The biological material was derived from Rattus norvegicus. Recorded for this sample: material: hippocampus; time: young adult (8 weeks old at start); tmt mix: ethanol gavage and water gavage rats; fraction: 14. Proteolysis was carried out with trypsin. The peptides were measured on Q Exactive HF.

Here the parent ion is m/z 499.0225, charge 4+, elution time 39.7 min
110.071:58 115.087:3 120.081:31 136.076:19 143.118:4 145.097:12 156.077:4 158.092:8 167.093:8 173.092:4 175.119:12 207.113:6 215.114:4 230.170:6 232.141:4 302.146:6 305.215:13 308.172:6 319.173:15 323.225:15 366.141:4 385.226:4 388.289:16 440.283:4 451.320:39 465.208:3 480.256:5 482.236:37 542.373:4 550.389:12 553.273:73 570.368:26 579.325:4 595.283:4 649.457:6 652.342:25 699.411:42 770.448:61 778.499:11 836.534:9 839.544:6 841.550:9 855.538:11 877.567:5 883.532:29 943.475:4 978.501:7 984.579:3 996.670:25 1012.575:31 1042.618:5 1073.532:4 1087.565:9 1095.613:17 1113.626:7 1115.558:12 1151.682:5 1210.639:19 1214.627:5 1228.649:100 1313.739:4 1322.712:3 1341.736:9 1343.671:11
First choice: K(+304.21)HEAIETDIVAYSGR, 99%
Modified residues: a TMTpro tag on K1 | Molecular formula: C81[13C]7H142N22[15N]2O28 | Theoretical neutral mass: 1992.0601 Da | Intensity explained: 66% | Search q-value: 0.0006 | Protein match: Spectrin beta chain, non-erythrocytic 2 (Sptbn2, Q9QWN8) | Protein's organism: Rattus norvegicus | Observed mass: 1992.061 Da | Residues the ladder does not order: K1-H2
Identified fragments:
  175.119 y1+
  232.141 y2+
  319.173 y3+
  482.236 y4+
  553.273 y5+
  652.342 y6+
  570.368 b2+
  699.411 b3+
  770.448 b4+
  883.532 b5+
  1012.575 b6+
  1113.626 b7+
  1228.649 b8+
  1341.736 b9+
  158.092 y1-NH3+
  215.114 y2-NH3+
  302.146 y3-NH3+
  465.208 y4-NH3+
  1095.613 b7-H2O+
  1210.639 b8-H2O+
  542.373 a2+
  855.538 a5+
  984.579 a6+
  1313.739 a9+
  110.071 H immonium
  136.076 Y immonium
  305.215 whole tag